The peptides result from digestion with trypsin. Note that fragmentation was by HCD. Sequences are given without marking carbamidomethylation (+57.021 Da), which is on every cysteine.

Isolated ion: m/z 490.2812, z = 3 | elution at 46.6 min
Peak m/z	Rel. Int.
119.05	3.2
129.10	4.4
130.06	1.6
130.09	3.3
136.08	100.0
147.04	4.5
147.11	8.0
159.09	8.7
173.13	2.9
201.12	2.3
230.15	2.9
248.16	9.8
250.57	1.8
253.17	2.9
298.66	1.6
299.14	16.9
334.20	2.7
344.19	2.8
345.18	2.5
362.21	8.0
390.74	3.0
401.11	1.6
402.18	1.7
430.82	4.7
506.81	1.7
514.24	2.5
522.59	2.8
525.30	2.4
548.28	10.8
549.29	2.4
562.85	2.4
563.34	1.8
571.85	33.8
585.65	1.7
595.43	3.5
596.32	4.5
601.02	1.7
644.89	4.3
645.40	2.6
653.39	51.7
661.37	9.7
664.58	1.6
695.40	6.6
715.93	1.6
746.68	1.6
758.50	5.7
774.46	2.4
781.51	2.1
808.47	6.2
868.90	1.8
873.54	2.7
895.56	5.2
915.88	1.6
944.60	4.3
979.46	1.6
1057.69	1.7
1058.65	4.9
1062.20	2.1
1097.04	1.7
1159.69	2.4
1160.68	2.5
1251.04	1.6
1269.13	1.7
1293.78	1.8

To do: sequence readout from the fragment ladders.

Precursor m/z 490.2812, charge 3+, neutral mass 1467.822 Da.

y ions: C-terminus first, starting mass water plus a proton (19.018):
y1 147.11: +128.09 = K
y2 248.16: +101.05 = T
y3 362.21: +114.05 = N
y4 548.28: +186.07 = W
y5 661.37: +113.09 = L/I
y6 774.46: +113.09 = L/I
MH+ exceeds the last y ion by 694.37, corresponding to an unread stretch

b series read N-terminus first; origin at a proton (1.007):
b? 596.32: +595.31 = an unread stretch
b? 695.40: +99.08 = V
b? 808.47: +113.07 = L/I

What the steps support is [gap 595.31]VLLWNTK; they leave the rest open. Read L as L or I.

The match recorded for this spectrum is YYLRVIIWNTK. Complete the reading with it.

YYLR accounts for the 595.31 gap (calc. 595.312).
Calculated mass 1467.824 Da; observed 1467.822 Da.

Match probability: 0.99
Identified fragments: y1-H2O 129.10 | y1-NH3 130.09 | immonium Y 136.08 | y1 147.11 | immonium W 159.09 | y2-H2O 230.15 | y2 248.16 | b4^2 298.66 | a2 299.14 | y3-H2O 344.19 | y3-NH3 345.18 | y3 362.21 | WNT internal 402.18 | y8-NH3^2 506.81 | y4 548.28 | y9-H2O^2 562.85 | y9-NH3^2 563.34 | y9^2 571.85 | b4 596.32 | y10-NH3^2 644.89 | y10^2 653.39 | y5 661.37 | b5 695.40 | y6 774.46 | b6 808.47